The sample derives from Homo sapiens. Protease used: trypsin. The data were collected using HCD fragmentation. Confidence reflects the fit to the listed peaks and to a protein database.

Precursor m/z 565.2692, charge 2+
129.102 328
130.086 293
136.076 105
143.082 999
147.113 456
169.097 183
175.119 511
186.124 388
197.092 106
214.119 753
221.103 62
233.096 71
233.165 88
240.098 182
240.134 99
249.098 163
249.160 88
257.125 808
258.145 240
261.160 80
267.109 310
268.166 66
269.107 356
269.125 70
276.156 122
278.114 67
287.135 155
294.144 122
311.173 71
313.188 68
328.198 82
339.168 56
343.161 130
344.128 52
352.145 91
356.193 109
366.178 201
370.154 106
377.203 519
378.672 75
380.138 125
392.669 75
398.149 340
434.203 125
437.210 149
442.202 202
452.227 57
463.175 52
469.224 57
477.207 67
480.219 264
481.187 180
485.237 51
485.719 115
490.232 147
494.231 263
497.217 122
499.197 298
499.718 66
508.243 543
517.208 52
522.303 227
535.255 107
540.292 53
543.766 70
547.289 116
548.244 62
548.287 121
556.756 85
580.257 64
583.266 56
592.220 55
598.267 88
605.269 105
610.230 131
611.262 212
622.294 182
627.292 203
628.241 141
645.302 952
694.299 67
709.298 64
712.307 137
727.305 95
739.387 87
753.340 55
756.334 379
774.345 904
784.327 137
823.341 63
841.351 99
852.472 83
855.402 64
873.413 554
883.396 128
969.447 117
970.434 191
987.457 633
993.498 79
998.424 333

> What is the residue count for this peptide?
9 residues.

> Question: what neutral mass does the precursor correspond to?
1128.524 Da, the result of (m/z minus 1.00728) times 2.

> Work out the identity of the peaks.
129.102 y1-H2O | 130.086 y1-NH3 | 143.082 b1 | 147.113 y1 | 186.124 internal NV-CO | 214.119 internal NV | 233.096 internal MT | 240.098 b2-NH3 | 249.098 internal EH-H2O | 257.125 b2 | 258.145 y2-H2O | 267.109 internal EH | 269.107 internal HM | 276.156 y2 | 328.198 a3 | 339.168 b3-NH3 | 343.161 internal NVE | 352.145 internal HMT-H2O | 356.193 b3 | 366.178 internal VEH | 370.154 internal HMT | 377.203 y3 | 378.672 y6-H2O 2+ | 380.138 internal EHM-H2O | 398.149 internal EHM | 437.210 y7 2+ | 480.219 internal NVEH | 485.237 b4 | 485.719 y8-NH3 2+ | 490.232 y4-H2O | 494.231 y8 2+ | 497.217 internal VEHM | 499.197 internal EHMT | 508.243 y4 | 556.756 precursor-NH3 2+ | 605.269 b5-NH3 | 622.294 b5 | 627.292 y5-H2O | 645.302 y5 | 753.340 b6 | 756.334 y6-H2O | 774.345 y6 | 855.402 y7-H2O | 873.413 y7 | 969.447 y8-H2O | 970.434 y8-NH3 | 987.457 y8

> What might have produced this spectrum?
  [+43.0058]-VNVEHMTEK (confidence 99%)